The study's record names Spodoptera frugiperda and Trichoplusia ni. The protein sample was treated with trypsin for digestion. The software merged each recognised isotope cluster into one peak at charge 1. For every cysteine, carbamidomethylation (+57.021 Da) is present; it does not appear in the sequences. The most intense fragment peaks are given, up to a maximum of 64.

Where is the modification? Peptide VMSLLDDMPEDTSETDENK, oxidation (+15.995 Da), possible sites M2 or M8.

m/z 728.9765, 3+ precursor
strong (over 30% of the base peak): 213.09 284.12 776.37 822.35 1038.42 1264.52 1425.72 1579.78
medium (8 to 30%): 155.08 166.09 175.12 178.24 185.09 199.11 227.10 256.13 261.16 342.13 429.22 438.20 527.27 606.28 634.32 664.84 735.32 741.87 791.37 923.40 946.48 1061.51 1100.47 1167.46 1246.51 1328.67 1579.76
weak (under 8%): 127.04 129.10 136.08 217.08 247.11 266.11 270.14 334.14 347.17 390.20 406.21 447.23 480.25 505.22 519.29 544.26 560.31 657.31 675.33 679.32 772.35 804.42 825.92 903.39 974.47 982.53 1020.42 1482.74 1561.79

The modified residue is M2: VM(ox)SLLDDMPEDTSETDENK. The evidence from b2 at 247.11, b3 at 334.14 and b4 at 447.23 fits M2 and not M8.

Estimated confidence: 99%
Ion assignments: 129.10 -> y1-H2O | 247.11 -> b2 | 261.16 -> y2 | 270.14 -> b3-CH4SO | 334.14 -> b3 | 342.13 -> internal PED | 390.20 -> y3 | 429.22 -> b4-H2O | 447.23 -> b4 | 560.31 -> b5 | 606.28 -> y5 | 675.33 -> b6 | 735.32 -> y6 | 772.35 -> b7-H2O | 822.35 -> y7 | 903.39 -> b8-H2O | 923.40 -> y8 | 1020.42 -> y9-H2O | 1038.42 -> y9 | 1167.46 -> y10 | 1246.51 -> y11-H2O | 1264.52 -> y11